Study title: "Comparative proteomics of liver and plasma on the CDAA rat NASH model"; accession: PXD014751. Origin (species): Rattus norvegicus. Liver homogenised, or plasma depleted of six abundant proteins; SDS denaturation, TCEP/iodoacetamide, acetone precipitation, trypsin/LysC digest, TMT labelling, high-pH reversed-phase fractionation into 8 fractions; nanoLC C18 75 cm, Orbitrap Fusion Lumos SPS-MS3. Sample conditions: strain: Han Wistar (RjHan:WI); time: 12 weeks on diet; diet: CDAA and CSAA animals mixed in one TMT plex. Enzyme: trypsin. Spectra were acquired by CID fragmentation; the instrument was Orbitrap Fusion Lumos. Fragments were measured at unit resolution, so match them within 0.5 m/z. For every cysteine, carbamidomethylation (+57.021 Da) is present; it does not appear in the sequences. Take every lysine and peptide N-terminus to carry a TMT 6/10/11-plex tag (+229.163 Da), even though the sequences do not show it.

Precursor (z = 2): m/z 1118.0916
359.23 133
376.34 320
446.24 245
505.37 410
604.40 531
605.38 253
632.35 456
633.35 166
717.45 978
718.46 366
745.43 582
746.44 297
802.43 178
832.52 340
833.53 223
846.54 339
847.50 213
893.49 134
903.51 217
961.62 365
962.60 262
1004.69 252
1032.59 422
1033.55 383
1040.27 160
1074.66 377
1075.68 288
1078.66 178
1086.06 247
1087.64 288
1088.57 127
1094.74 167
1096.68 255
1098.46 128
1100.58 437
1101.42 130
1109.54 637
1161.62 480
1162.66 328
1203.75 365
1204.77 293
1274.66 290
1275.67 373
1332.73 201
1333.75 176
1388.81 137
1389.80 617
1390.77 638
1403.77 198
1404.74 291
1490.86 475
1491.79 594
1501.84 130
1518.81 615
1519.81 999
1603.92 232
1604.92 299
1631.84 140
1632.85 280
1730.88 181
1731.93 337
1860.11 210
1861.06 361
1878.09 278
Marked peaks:
m/z 717.45: y4
m/z 1390.77: y10 M+1
m/z 1109.54: p-H2O^2+
m/z 1389.80: y10
m/z 1518.81: b11
m/z 745.43: b4
m/z 604.40: y3 or a3
m/z 1161.62: b8
m/z 1490.86: y11
m/z 632.35: b3
m/z 1032.59: b7
m/z 505.37: y2
m/z 1074.66: y7
m/z 718.46: y4 M+1
m/z 1203.75: y8
m/z 961.62: y6
m/z 832.52: y5
m/z 846.54: b5
m/z 1162.66: b8 M+1
m/z 376.34: y1
m/z 746.44: b4 M+1
m/z 1204.77: y8 M+1
m/z 1274.66: b9
m/z 1075.68: y7 M+1
m/z 962.60: y6 M+1
m/z 446.24: b2
m/z 1603.92: y12
m/z 833.53: y5 M+1
m/z 903.51: b6
m/z 847.50: b5 M+1
m/z 1860.11: b14
m/z 1332.73: y9
m/z 1403.77: b10
m/z 1730.88: b13
m/z 802.43: y12^2+
m/z 1333.75: y9 M+1
m/z 633.35: b3 M+1
m/z 1631.84: b12
m/z 359.23: b1
Rank 1: ESWLTGEEIEDIVEK (prob. 0.99)
Molecular formula: C94[13C]8H161N19[15N]2O34
Theoretical neutral mass: 2234.1724 Da
Bonds covered: 14 of 14
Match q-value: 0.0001
Taxon: Rattus norvegicus
Stretches of unproven order: none